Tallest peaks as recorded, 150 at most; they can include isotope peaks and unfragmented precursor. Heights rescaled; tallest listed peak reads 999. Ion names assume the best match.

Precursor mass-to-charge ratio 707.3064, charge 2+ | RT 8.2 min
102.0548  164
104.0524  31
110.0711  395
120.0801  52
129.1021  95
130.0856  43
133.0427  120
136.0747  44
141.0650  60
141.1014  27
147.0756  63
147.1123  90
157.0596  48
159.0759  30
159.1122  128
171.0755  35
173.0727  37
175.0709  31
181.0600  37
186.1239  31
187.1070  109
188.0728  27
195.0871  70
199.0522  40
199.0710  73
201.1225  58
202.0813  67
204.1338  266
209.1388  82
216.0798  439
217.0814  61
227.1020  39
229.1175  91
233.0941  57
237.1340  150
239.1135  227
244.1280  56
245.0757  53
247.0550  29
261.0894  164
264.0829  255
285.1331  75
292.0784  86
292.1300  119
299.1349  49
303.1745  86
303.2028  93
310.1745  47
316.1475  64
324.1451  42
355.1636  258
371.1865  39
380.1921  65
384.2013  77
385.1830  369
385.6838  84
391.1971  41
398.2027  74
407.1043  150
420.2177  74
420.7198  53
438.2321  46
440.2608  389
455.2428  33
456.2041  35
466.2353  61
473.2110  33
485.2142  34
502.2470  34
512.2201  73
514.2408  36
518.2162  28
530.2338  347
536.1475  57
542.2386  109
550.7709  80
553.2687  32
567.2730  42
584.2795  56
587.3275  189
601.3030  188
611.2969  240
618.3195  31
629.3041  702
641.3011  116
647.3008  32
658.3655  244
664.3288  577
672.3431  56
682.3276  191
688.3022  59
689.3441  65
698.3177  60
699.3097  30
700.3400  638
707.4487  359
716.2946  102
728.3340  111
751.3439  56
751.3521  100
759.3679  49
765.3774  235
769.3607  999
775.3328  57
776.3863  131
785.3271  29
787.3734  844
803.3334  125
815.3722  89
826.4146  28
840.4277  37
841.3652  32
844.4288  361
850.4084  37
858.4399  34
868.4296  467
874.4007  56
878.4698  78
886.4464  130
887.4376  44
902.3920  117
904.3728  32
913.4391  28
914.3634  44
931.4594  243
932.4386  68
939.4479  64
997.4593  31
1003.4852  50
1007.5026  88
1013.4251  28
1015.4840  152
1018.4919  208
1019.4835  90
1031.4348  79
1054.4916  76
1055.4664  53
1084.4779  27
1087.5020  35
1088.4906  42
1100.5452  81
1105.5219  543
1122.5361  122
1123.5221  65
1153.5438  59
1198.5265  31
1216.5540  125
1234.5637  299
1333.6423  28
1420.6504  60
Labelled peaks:
102.0548 immonium E
104.0524 immonium M
129.1021 y_1-H2O
130.0856 y_1-NH3
133.0427 a_1
136.0747 immonium Y
147.1123 y_1
264.0829 a_2
292.0784 b_2
310.1745 y_2
407.1043 b_3
438.2321 y_3
536.1475 b_4
567.2730 y_4
647.3008 y_5-NH3
664.3288 y_5
765.3774 y_6
878.4698 y_7
1007.5026 y_8
1122.5361 y_9
Sequence: C(cam)MDELTPEQYK
Est. probability: 0.99
Theoretical neutral mass: 1412.5952 Da | Error: +2.2 ppm | Bonds covered: 9 of 10 | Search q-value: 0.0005 | Neutral mass: 1412.598 Da | Order taken from the database: C1-M2

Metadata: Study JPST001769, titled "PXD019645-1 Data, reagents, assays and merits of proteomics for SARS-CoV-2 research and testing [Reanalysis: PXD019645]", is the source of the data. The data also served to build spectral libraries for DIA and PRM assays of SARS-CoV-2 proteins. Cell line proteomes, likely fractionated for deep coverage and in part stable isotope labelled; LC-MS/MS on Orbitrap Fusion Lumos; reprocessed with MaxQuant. Digestion: trypsin. Which instrument? Orbitrap Fusion Lumos.